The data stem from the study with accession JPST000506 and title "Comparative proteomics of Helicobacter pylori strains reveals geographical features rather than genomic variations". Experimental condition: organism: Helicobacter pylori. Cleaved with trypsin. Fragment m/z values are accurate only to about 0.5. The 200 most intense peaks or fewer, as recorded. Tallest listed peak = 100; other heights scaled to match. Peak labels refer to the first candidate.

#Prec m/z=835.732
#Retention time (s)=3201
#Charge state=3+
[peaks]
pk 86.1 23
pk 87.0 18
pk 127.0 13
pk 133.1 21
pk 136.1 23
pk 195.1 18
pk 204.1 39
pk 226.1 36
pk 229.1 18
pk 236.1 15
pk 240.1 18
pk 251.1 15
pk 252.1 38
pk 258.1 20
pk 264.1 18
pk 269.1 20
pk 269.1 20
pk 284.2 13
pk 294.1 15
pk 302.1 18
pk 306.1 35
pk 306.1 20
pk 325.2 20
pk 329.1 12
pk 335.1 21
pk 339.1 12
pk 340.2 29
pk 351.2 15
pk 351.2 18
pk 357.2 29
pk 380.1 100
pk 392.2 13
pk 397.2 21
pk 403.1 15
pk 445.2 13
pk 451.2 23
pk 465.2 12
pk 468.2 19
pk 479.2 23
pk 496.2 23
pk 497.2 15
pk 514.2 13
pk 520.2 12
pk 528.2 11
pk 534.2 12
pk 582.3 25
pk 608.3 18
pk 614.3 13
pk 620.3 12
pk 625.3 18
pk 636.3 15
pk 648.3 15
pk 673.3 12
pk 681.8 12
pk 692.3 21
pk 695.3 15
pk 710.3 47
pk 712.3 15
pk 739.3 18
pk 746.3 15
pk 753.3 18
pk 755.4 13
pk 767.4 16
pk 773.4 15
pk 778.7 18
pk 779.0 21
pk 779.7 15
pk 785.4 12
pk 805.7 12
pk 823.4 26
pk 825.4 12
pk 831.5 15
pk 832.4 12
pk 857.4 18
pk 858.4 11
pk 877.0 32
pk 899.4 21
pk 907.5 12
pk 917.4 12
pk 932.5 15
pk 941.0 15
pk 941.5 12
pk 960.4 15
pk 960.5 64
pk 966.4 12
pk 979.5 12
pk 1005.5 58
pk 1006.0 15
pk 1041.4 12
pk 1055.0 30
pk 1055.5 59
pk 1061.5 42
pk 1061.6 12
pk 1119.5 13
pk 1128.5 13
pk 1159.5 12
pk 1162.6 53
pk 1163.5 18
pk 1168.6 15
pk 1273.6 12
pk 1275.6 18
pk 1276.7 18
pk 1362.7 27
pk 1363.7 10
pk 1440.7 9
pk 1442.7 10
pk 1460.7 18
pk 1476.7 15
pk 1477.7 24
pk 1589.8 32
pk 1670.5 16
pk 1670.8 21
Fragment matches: 204.1 (y2 +GK); 351.2 (y3 +F); 710.3 (y6 +C[Carbamidomethyl]QA); 823.4 (y7 +L); 960.5 (y8 +H); 1061.5 (y9 +T); 1162.6 (y10 +T); 582.3 (y10++); 1275.6 (y11 +L); 1362.7 (y12 +S); 681.8 (y12++); 1476.7 (y13 +N); 739.3 (y13++); 1589.8 (y14 +L); 877.0 (y15++ +Y); 941.0 (y16++ +Q); 1005.5 (y17++ +E); 1055.5 (y18++ +V); 1119.5 (y19++ +Q); 269.1 (b2 +[Carbamidomethyl]-NP); 397.2 (b3 +Q); 496.2 (b4 +V); 625.3 (b5 +E); 753.3 (b6 +Q); 773.4 (b13++); 692.3 (y6-H2O); 251.1 (b2-H2O); 252.1 (b2-NH3); 380.1 (b3-NH3); 479.2 (b4-NH3); 608.3 (b5-NH3); 899.4 (b7-NH3); 468.2 (a4); 86.1 (Imm-L/I); 136.1 (Imm-Y); 1163.5 (y10 iso1); 1276.7 (y11 iso1); 1363.7 (y12 iso1)
Possible identities:
- [Carbamidomethyl]-NPQVEQYLNSLTTHLC[Carbamidomethyl]QAFGK	0.30
- something unlisted	0.70